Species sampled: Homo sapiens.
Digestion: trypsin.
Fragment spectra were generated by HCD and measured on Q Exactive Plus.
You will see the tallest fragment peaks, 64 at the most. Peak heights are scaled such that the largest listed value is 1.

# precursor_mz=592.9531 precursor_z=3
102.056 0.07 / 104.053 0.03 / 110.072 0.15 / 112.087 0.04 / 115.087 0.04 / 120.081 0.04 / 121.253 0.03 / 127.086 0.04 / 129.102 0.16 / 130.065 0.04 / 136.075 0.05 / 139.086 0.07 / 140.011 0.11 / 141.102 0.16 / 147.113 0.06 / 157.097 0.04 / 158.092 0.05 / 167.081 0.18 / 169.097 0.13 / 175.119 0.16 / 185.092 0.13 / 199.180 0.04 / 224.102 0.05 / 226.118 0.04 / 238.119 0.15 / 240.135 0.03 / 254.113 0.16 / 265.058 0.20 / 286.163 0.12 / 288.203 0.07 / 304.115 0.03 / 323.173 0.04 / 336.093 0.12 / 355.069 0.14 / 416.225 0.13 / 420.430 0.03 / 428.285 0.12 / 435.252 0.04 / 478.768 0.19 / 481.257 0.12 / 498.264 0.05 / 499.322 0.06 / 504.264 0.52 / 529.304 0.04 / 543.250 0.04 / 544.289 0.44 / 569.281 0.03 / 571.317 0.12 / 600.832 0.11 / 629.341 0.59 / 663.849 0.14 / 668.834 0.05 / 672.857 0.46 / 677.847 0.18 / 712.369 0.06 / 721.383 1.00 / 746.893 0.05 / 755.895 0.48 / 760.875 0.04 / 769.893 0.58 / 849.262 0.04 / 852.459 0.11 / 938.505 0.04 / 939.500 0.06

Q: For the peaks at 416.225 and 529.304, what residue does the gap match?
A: Subtraction gives 113.079, which matches the residue mass of leucine or isoleucine (L/I) (113.084).

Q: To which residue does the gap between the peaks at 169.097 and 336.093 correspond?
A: Difference 166.996, in line with serine (S) with phosphorylation (residue mass 166.998).

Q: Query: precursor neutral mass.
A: Evaluating 3 × (m/z − 1.00728) gives 1775.837 Da.

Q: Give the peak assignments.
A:
- 175.119: y1 +R
- 416.225: y4 +PGS
- 529.304: y5 +L
- 435.252: y8++ +PSR
- 478.768: y9++ +S
- 544.289: y10++ +M
- 600.832: y11++ +L
- 629.341: y12++ +G
- 672.857: y13++ +S
- 721.383: y14++ +P
- 481.257: y14+++
- 169.097: b2 +AP
- 336.093: b3 +S(ph)
- 158.092: y1-NH3
- 939.500: y9-NH3
- 663.849: y13-H2O++
- 755.895: y15-H3PO4++
- 238.119: b3-H3PO4
- 141.102: a2
- 157.097: int. PS-CO
- 167.081: int. PS-H2O
- 185.092: int. PS
- 265.058: int. PS(ph)
- 104.053: imm M
- 112.087: imm R-NH3

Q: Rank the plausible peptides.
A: APS(ph)PSGLMSPSRLPGSR
Estimated probability: 99%